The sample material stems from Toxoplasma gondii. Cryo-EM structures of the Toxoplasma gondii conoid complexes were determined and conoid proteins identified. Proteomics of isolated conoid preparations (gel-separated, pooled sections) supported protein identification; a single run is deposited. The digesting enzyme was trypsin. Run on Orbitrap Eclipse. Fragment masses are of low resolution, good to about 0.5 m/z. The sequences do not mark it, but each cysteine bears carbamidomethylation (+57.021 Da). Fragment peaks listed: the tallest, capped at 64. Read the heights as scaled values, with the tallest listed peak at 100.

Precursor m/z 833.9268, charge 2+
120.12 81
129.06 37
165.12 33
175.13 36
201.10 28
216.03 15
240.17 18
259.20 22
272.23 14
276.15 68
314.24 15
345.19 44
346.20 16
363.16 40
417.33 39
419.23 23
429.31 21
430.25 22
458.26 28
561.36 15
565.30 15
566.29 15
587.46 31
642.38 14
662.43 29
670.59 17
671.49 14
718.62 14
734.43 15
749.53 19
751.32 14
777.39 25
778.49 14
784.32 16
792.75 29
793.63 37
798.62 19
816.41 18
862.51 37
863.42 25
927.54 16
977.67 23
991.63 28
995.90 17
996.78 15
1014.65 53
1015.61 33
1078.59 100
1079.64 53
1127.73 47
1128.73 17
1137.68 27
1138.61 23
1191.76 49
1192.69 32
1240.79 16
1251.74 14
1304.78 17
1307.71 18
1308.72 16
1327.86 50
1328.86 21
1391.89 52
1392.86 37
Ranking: {"FQSLLSEQM[+15.9949]GILER": "firm, 99%"}
Mods: oxidation on M9; Calculated mass: 1665.8396 Da; Error: -0.3 ppm; Intensity explained: 45%; Cleavages seen: 11 of 13; Taxon: Toxoplasma gondii
What each peak is: y1 175.13, b2-NH3 259.20, b2 276.15, b3-H2O 345.19, b3 363.16, y3 417.33, b4-H2O 458.26, a5 561.36, y5 587.46, y6 734.43, y7 862.51, y7 iso1 863.42, y8 991.63, y9 1078.59, y9 iso1 1079.64, b10 1137.68, b10 iso1 1138.61, y10 1191.76, y10 iso1 1192.69, y11 1304.78, y12 1391.89, y12 iso1 1392.86